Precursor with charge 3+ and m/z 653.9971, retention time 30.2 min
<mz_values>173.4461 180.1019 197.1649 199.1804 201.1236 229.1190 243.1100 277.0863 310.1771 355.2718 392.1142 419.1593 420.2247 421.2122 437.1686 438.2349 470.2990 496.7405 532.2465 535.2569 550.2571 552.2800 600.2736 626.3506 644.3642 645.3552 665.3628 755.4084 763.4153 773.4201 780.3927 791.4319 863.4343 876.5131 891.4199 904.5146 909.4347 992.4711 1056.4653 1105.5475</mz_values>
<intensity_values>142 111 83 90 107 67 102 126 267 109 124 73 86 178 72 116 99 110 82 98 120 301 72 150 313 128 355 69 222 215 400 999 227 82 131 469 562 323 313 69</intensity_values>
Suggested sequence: KLIDSSFIM(ox)EDLNQYK (prob. 0.99)
Precursor error: +1.8 ppm; Cleavages seen: 11 of 15; Species: Fusobacterium nucleatum
Peak annotations: 310.1771 is y2 | 438.2349 is y3 | 552.2800 is y4 | 665.3628 is y5 | 780.3927 is y6 | 909.4347 is y7 | 1056.4653 is y8 | 355.2718 is b3 | 470.2990 is b4 | 644.3642 is b6 | 791.4319 is b7 | 904.5146 is b8 | 420.2247 is y3-H2O | 421.2122 is y3-NH3 | 535.2569 is y4-NH3 | 891.4199 is y7-H2O | 992.4711 is y8-CH4SO | 626.3506 is b6-H2O | 773.4201 is b7-H2O | 201.1236 is internal-ID-CO | 229.1190 is internal-ID | 243.1100 is internal-NQ | 277.0863 is internal-M(ox)E | 392.1142 is internal-M(ox)ED | 437.1686 is internal-DSSF

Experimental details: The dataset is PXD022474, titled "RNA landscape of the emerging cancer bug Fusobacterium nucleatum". The biological material was derived from Fusobacterium nucleatum subsp. nucleatum ATCC 23726. Experimental condition: strain: ATCC 23726. Digestion of the proteins employed trypsin. Mass spectrometer Orbitrap Fusion, fragmentation HCD.